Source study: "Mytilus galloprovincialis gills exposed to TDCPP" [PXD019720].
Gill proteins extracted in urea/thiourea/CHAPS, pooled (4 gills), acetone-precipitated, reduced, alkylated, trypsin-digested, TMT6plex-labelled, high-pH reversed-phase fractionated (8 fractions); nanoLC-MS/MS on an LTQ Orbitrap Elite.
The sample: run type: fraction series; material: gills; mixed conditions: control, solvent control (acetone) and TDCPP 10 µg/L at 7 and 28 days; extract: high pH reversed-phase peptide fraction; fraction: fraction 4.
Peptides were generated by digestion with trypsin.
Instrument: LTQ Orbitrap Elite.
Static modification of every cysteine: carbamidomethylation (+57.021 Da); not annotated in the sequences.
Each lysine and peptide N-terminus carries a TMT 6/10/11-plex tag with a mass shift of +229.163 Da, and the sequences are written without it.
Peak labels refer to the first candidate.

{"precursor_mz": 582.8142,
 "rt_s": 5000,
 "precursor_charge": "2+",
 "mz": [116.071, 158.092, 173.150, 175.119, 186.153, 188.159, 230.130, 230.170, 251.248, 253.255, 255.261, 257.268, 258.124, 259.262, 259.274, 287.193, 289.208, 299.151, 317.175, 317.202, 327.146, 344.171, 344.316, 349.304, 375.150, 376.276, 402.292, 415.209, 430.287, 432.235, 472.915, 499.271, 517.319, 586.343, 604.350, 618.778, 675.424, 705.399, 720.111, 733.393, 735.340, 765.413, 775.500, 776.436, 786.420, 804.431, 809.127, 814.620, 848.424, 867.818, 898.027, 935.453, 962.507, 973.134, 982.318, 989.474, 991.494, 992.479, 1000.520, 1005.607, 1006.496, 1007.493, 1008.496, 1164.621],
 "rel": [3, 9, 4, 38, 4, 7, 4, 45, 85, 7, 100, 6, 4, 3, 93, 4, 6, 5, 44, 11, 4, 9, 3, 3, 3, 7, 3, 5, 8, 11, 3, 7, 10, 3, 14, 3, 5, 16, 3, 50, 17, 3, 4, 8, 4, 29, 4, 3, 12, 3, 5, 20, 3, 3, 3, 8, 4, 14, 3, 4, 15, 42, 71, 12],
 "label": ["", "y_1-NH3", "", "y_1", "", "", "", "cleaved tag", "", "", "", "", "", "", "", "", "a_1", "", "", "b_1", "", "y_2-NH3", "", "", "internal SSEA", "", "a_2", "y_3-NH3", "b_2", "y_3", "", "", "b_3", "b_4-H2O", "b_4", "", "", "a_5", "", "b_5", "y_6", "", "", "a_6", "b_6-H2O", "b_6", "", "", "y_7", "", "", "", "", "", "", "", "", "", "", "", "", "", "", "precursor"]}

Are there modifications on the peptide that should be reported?
No reportable modification.

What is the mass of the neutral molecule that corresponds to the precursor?
The m/z less the proton mass (1.00728), all multiplied by 2, is 1163.614 Da.

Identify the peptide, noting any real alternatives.
SISSEAWR (confidence 0.99)